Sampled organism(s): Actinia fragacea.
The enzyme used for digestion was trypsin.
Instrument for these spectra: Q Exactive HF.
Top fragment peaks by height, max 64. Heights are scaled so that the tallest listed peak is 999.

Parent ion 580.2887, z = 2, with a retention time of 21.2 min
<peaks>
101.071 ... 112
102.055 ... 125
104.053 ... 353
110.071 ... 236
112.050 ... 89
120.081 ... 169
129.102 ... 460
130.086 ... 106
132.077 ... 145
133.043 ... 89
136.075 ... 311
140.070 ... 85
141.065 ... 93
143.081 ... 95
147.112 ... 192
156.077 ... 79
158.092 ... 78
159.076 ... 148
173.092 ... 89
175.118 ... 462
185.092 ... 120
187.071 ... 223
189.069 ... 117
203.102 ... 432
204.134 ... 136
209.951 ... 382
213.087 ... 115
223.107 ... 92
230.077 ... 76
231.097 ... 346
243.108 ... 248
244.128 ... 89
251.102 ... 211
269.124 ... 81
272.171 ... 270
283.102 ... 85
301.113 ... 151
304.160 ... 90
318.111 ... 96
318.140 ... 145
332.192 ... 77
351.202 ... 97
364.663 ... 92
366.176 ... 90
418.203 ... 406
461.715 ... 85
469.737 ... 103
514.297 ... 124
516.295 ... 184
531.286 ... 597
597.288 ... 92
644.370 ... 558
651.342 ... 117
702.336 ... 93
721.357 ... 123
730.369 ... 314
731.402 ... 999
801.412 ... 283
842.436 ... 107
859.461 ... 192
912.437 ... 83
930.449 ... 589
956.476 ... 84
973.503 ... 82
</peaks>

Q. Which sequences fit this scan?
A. ADNQSLINER - very high

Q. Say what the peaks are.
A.
- 101.071: Imm-Q
- 102.055: Imm-E
- 158.092: y1-NH3
- 159.076: a2
- 175.118: y1
- 187.071: b2
- 283.102: b3-H2O
- 301.113: b3
- 304.160: y2
- 418.203: y3
- 531.286: y4
- 644.370: y5
- 731.402: y6
- 842.436: y7-NH3
- 859.461: y7
- 956.476: y8-NH3
- 973.503: y8